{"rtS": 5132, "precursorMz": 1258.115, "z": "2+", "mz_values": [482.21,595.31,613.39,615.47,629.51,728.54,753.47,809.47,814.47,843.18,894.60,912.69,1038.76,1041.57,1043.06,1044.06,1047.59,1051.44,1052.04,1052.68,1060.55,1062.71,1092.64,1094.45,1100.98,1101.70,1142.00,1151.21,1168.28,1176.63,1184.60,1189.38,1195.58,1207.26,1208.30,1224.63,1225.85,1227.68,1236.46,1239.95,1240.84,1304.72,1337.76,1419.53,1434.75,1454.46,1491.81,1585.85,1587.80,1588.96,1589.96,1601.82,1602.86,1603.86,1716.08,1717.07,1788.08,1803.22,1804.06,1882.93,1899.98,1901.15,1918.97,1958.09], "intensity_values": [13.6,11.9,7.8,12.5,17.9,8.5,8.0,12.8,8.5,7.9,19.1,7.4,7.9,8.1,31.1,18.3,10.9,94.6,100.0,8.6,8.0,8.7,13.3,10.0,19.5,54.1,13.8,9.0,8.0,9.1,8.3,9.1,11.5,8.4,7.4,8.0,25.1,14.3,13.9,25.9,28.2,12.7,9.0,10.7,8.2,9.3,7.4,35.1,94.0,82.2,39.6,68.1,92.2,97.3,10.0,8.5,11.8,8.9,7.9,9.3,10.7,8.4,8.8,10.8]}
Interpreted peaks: y6 615.47; y7 728.54; y8 843.18; y10 1047.59; y11 1176.63; y12 1304.72; y13 1419.53; y18 1918.97; y20 2+ 1052.04; y21 2+ 1101.70; y22 2+ 1151.21; b9 912.69; b19 1958.09; y20-H2O 2+ 1043.06; y21-H2O 2+ 1092.64; b9-H2O 894.60; b18-H2O 1882.93; a5 482.21
Sequence: ITVVPSDSIP(+15.99)ADQEGM(+15.99)DIGPNTVK
Posterior probability: 0.65
Close rivals: ITVVP(+15.99)SDSIPADQEGM(+15.99)DIGPNTVK, probability 0.05
The peaks do not settle the modification site.

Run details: Sample: Staphylococcus aureus subsp. aureus str. Newman. Proteolysis was carried out with trypsin. For these spectra the fragmentation method was CID. Fragment masses are of low resolution, good to about 0.5 m/z.